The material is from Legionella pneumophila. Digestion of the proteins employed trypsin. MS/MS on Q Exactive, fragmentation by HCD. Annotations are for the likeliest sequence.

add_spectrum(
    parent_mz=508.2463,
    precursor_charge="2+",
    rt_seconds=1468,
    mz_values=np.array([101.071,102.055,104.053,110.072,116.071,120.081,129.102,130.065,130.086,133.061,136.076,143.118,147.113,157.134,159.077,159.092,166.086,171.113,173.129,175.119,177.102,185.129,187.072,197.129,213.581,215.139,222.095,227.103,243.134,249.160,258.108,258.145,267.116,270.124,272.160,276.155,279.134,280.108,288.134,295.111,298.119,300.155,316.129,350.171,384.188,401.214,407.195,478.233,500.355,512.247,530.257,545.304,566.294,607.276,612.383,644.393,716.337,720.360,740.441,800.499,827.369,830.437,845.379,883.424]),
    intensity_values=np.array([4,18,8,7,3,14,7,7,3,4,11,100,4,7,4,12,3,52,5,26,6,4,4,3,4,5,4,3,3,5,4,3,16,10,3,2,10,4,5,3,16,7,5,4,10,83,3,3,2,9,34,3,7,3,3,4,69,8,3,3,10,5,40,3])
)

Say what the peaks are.
ion	m/z
y1	175.119
y3	401.214
y4	530.257
y5	716.337
y6	845.379
b2	171.113
b3	300.155
y3-NH3	384.188
y4-H2O	512.247
y6-H2O	827.369
a2	143.118
a3	272.160
int LE-CO	215.139
int EP	227.103
int LE	243.134
int EW-CO	288.134
int EW-H2O	298.119
int EW	316.129
immonium E	102.055
immonium W	159.092

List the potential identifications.
GLEWEPER
Assignment confidence: 99%